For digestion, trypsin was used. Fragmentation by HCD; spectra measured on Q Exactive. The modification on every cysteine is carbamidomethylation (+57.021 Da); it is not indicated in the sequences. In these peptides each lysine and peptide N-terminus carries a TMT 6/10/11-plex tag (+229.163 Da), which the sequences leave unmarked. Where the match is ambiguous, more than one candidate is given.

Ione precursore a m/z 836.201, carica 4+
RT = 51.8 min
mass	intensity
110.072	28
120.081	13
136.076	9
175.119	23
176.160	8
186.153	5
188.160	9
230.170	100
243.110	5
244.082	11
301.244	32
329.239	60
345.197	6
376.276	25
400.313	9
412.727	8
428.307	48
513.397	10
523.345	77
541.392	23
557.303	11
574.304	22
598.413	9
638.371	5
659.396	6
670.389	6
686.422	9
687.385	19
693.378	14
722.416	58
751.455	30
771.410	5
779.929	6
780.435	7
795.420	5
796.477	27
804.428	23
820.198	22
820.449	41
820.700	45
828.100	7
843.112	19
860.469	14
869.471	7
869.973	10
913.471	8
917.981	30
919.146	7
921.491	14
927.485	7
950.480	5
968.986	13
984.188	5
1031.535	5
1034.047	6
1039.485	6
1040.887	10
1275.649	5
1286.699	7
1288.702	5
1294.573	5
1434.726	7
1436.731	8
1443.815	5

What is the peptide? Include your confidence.
VVIGM(ox)DVAASEFYRN(deam)GKYDLDFK (prob. 98%)

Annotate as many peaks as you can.
120.081: imm F
136.076: imm Y
230.170: tag ion
301.244: a1
329.239: b1
376.276: y1
400.313: a2
428.307: b2
513.397: a3
523.345: y2
541.392: b3
598.413: b4
638.371: y3
693.378: N(deam)GKY internal
722.416: y8++
751.455: y4
771.410: y15+++
779.929: y9++
780.435: y9++ iso1
796.477: b6-CH4SO
820.198: p-CH4SO++++
820.449: p-CH4SO++++ iso1
820.700: p-CH4SO++++ iso2
828.100: y17+++
860.469: b6
1443.815: y8

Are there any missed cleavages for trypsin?
2: after R14 and K17.

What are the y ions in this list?
y1, y2, y3, y4, y8, y9, y15 and y17.